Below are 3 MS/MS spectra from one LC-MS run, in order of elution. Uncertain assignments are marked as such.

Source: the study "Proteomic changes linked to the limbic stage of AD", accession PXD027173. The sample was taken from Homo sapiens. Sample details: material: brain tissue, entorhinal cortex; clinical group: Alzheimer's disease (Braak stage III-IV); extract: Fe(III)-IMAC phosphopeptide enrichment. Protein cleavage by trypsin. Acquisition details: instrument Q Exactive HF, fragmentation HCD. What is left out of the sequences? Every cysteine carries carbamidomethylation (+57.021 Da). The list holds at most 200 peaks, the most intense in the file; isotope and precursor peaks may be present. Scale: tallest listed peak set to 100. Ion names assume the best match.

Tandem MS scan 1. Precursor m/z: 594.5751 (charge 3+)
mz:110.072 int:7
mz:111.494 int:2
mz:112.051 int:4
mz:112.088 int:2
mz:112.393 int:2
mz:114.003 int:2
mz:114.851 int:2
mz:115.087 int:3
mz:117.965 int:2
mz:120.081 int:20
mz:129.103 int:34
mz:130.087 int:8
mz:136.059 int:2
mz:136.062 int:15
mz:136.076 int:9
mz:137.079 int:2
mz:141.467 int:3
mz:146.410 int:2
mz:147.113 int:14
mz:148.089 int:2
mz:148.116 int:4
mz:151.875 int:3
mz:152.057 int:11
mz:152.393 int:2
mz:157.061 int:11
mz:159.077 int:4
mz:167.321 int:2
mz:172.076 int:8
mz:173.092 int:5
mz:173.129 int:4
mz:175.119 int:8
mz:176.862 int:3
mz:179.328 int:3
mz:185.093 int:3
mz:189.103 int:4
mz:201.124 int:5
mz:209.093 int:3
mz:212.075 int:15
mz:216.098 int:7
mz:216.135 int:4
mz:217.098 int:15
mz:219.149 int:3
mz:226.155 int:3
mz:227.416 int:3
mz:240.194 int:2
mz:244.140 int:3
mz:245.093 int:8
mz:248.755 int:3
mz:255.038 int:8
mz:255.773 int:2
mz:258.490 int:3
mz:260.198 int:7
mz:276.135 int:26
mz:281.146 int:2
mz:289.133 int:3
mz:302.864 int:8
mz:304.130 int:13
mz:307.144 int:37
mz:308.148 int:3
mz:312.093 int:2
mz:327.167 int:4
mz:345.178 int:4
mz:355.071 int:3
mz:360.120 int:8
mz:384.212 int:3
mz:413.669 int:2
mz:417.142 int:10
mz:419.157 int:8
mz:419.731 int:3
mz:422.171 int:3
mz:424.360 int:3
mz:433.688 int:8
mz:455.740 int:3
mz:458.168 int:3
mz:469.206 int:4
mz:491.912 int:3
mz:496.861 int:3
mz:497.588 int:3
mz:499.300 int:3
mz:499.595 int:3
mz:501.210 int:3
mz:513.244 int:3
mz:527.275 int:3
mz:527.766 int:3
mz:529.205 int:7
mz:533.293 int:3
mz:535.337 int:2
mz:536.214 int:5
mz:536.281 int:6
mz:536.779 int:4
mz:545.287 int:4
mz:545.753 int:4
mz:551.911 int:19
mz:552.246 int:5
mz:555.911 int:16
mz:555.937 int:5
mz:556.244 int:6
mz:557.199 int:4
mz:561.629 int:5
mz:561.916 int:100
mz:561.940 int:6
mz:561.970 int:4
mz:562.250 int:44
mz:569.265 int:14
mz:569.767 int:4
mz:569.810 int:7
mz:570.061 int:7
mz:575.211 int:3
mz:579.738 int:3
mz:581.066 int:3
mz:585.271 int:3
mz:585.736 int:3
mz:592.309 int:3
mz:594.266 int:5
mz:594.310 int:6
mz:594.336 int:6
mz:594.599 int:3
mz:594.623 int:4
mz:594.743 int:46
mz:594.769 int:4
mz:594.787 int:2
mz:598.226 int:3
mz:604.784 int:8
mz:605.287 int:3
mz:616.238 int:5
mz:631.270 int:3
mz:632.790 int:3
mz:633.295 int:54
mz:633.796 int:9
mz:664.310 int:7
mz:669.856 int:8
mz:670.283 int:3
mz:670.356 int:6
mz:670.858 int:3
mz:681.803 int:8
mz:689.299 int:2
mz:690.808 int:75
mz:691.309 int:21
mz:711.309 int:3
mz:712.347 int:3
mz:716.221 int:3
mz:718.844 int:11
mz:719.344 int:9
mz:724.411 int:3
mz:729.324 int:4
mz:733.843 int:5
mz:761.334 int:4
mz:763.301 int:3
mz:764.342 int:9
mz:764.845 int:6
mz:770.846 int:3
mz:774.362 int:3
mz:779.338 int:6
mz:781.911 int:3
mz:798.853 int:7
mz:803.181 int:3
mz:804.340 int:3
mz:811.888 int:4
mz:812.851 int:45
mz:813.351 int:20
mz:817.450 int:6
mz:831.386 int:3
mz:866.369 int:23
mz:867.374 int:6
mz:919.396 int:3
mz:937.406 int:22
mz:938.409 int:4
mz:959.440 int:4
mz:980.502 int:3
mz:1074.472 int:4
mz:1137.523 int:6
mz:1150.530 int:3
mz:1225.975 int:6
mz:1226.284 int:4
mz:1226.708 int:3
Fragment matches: 120.081: imm. F; 129.103: y1-H2O; 130.087: y1-NH3; 147.113: y1; 148.116: y1 iso1; 157.061: b2-H3PO4; 159.077: AS internal; 173.129: SL-CO internal; 201.124: SL internal; 216.098: GAS internal; 255.038: b2; 289.133: y2-H2O; 304.130: b3-H3PO4; 307.144: y2; 308.148: y2 iso1; 419.157: b4-H3PO4; 422.171: y3; 433.688: y7^2; 469.206: y8^2; 536.214: y4; 561.916: parent-H3PO4^3; 562.250: parent-H3PO4^3 iso1; 569.265: y10^2; 569.767: y10^2 iso1; 604.784: y11^2; 605.287: y11^2 iso1; 633.295: y12^2; 633.796: y12^2 iso1; 664.310: y5; 681.803: y13-H2O^2; 689.299: b14-H3PO4^2; 690.808: y13^2; 691.309: y13^2 iso1; 764.342: y14^2; 764.845: y14^2 iso1; 779.338: y6; 798.853: y15-H3PO4^2; 866.369: y7; 867.374: y7 iso1; 919.396: y8-H2O; 937.406: y8; 938.409: y8 iso1; 1137.523: y10
Call: SS[Phospho]FDGASLASDKNDCK, probability 90%; alternatively S[Phospho]SFDGASLASDKNDCK, probability 10%
The site of the modification is ambiguous.

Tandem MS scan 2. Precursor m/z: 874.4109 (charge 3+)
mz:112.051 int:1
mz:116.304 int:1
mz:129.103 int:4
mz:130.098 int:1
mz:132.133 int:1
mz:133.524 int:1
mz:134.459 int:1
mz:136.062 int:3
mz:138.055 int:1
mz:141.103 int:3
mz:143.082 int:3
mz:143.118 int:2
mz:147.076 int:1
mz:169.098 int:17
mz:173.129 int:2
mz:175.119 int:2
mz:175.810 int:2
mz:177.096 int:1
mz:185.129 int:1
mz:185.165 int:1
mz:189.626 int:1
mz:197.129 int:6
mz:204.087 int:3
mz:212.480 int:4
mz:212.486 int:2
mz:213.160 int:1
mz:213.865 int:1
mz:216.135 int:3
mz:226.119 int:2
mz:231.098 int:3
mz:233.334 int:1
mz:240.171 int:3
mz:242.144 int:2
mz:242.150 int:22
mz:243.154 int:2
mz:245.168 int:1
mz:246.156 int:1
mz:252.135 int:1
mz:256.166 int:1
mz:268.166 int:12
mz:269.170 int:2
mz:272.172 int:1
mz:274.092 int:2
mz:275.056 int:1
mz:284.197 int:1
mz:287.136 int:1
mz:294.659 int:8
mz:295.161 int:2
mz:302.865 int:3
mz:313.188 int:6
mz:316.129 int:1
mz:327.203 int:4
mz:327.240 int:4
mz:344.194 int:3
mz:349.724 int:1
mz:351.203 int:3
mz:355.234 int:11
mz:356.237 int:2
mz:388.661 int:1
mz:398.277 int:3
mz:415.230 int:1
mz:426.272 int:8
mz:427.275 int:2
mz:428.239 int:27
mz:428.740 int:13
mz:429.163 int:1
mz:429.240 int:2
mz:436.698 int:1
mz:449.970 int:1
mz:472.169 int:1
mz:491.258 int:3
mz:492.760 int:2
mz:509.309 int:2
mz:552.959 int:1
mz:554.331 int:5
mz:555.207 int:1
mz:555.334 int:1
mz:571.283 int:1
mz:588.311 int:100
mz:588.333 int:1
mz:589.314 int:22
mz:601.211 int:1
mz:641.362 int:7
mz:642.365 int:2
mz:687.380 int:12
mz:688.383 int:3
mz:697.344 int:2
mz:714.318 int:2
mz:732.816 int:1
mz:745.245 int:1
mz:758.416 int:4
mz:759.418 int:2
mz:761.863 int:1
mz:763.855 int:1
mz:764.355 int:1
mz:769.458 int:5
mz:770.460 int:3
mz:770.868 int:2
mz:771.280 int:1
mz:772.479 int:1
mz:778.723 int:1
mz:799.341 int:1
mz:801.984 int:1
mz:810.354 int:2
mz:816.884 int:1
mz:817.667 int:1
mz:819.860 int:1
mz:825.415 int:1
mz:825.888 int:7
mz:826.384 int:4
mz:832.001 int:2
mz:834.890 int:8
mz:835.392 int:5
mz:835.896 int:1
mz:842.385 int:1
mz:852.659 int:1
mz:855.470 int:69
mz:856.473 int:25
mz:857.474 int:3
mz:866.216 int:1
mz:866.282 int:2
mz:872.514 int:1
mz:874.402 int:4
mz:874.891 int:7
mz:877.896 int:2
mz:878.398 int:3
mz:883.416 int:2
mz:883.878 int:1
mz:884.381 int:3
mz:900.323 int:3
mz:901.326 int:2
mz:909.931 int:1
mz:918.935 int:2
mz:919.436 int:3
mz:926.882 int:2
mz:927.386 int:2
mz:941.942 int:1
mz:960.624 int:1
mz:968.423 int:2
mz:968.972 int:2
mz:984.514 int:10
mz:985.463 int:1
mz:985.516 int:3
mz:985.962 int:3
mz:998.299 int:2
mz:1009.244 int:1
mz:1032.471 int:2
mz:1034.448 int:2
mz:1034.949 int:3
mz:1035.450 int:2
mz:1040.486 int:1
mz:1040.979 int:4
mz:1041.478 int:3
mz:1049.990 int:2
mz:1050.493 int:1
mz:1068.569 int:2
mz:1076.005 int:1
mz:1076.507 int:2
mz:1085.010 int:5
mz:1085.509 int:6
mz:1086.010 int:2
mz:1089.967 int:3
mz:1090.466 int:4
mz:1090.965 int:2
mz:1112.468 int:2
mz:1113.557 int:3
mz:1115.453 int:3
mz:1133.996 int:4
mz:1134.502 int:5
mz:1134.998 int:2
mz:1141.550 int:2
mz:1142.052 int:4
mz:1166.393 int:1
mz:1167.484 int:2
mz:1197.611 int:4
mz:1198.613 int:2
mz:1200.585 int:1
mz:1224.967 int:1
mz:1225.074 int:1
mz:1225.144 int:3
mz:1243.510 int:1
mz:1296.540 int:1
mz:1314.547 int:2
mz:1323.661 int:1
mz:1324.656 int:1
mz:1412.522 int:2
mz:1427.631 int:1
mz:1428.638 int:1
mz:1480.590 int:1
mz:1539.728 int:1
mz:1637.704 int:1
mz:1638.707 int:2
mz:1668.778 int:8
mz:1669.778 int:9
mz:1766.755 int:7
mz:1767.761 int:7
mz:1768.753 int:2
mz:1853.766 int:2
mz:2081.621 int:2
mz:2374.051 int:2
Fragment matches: 141.103: PA-CO internal; 143.082: b2; 169.098: PA internal; 175.119: y1; 185.129: LA internal; 185.165: VL-CO internal; 197.129: VP internal; 213.160: VL internal; 216.135: SK internal; 242.150: b3; 243.154: b3 iso1; 246.156: y2; 268.166: PAV internal; 269.170: PAV internal iso1; 284.197: AVL internal; 287.136: AQS internal; 294.659: y6^2; 295.161: y6^2 iso1; 313.188: LAQ internal; 327.240: a4; 344.194: y7^2; 355.234: b4; 356.237: b4 iso1; 398.277: a5; 415.230: AQSK internal; 426.272: b5; 427.275: b5 iso1; 428.239: y9^2; 428.740: y9^2 iso1; 429.163: PSDE internal; 429.240: y9^2 iso2; 491.258: y5; 492.760: y10^2; 554.331: b6; 555.334: b6 iso1; 571.283: y6-NH3; 588.311: y6; 589.314: y6 iso1; 641.362: b7; 642.365: b7 iso1; 687.380: y7; 688.383: y7 iso1; 758.416: y8; 759.418: y8 iso1; 769.458: b8; 770.460: b8 iso1; 810.354: b16-H2O^2; 834.890: b17-H3PO4^2; 835.392: b17-H3PO4^2 iso1; 835.896: b17-H3PO4^2 iso2; 855.470: y9; 856.473: y9 iso1; 857.474: y9 iso2; 877.896: y18-H3PO4^2; 878.398: y18-H3PO4^2 iso1; 883.416: b18-H3PO4^2; 883.878: b17^2; 884.381: b17^2 iso1; 918.935: b19-H3PO4^2; 919.436: b19-H3PO4^2 iso1; 926.882: y18^2; 927.386: y18^2 iso1; 941.942: y19-H3PO4^2; 984.514: y10; 985.463: y20-H3PO4^2; 985.516: y10 iso1; 985.962: y20-H3PO4^2 iso1; 1034.448: y20^2; 1034.949: y20^2 iso1; 1035.450: y20^2 iso2; 1068.569: b11; 1085.010: y22-H3PO4^2; 1085.509: y22-H3PO4^2 iso1; 1086.010: y22-H3PO4^2 iso2; 1089.967: y21-NH3^2; 1090.466: y21-NH3^2 iso1; 1090.965: y21-NH3^2 iso2; 1113.557: y11; 1133.996: y22^2; 1134.502: y22^2 iso1; 1134.998: y22^2 iso2; 1141.550: y23-H3PO4^2; 1142.052: y23-H3PO4^2 iso1; 1197.611: b12; 1198.613: b12 iso1; 1200.585: y12; 1323.661: b14-H3PO4; 1324.656: b14-H3PO4 iso1; 1539.728: b16-H3PO4; 1637.704: b16; 1638.707: b16 iso1; 1668.778: b17-H3PO4; 1669.778: b17-H3PO4 iso1; 1766.755: b17; 1767.761: b17 iso1; 1768.753: b17 iso2
Call: AAVLAQSKPSDEGS[Phospho]SEEPAVPSGTAR, probability 85%; alternatively AAVLAQSKPSDEGSS[Phospho]EEPAVPSGTAR, probability 10%
The site of the modification is ambiguous.

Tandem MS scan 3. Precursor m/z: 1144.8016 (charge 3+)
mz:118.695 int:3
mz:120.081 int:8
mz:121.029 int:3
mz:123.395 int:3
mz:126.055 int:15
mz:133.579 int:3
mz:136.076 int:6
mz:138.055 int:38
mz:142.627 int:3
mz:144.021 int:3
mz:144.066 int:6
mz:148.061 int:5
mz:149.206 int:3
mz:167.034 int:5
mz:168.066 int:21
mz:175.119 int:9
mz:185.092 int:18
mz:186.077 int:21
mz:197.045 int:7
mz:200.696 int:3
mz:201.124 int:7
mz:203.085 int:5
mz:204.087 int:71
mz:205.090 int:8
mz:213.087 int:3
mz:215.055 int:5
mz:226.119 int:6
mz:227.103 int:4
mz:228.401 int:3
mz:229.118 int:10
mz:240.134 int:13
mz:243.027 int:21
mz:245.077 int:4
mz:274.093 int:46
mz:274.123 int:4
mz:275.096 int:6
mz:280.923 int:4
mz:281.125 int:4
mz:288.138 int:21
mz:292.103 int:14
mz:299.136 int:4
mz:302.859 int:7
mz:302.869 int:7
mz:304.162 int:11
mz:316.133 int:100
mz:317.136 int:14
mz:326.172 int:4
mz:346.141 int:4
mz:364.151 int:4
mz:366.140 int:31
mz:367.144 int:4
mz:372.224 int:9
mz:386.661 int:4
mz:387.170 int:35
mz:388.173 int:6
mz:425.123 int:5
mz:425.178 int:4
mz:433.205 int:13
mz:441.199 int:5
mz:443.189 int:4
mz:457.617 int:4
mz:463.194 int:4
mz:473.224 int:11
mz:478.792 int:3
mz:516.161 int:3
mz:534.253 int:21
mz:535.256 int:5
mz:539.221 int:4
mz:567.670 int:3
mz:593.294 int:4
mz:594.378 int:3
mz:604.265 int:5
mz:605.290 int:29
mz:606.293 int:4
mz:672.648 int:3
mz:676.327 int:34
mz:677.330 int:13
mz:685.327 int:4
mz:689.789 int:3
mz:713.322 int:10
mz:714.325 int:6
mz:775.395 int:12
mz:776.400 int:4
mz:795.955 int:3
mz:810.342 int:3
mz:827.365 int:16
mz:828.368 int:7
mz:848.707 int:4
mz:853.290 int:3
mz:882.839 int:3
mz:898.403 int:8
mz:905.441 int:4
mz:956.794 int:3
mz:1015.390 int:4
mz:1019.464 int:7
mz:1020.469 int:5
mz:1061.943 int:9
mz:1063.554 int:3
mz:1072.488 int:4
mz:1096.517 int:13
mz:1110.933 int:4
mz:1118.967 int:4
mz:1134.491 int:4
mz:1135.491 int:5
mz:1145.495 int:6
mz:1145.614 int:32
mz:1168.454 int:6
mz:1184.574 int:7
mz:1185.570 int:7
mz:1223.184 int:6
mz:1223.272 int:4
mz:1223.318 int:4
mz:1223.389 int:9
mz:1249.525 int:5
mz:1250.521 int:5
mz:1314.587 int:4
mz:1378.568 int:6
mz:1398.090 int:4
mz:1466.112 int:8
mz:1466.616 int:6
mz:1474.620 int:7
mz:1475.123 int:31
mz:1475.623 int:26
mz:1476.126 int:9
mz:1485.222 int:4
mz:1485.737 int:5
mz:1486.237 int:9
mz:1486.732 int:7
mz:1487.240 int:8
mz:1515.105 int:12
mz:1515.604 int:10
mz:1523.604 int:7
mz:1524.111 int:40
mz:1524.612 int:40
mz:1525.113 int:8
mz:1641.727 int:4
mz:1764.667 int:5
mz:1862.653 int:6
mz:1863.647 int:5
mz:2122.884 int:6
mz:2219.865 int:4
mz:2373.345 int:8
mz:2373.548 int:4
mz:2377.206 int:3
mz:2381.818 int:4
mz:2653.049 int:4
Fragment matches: 120.081: imm. F; 175.119: y1; 185.092: b2; 226.119: APG internal; 274.123: AMA internal; 288.138: a3; 299.136: PGGS internal; 304.162: y2; 316.133: b3; 317.136: b3 iso1; 387.170: b4; 388.173: b4 iso1; 433.205: y3; 443.189: PGGSGS internal; 534.253: y4; 535.256: y4 iso1; 605.290: y5; 606.293: y5 iso1; 676.327: y6; 677.330: y6 iso1; 689.789: y12^2; 775.395: y7; 776.400: y7 iso1; 882.839: y16-H3PO4^2; 1019.464: y9; 1020.469: y9 iso1; 1134.491: y10; 1135.491: y10 iso1; 1249.525: y11; 1250.521: y11 iso1; 1378.568: y12; 1474.620: y30-H3PO4^2; 1515.105: y30-NH3^2; 1515.604: y30-NH3^2 iso1; 1523.604: y30^2; 1764.667: y16-H3PO4; 1862.653: y16; 1863.647: y16 iso1; 2219.865: y19
Call: [Acetyl]-AAMAPGGSGSGGGVNPFLSDS[Phospho]DEDDDEVAATEER, probability 45%; alternatively [Acetyl]-AAMAPGGSGSGGGVNPFLS[Phospho]DSDEDDDEVAATEER, probability 25%; alternatively [Acetyl]-AAMAPGGS[Phospho]GSGGGVNPFLSDSDEDDDEVAATEER, probability 15%; alternatively [Acetyl]-AAMAPGGSGS[Phospho]GGGVNPFLSDSDEDDDEVAATEER, probability 10%
The site of the modification is ambiguous.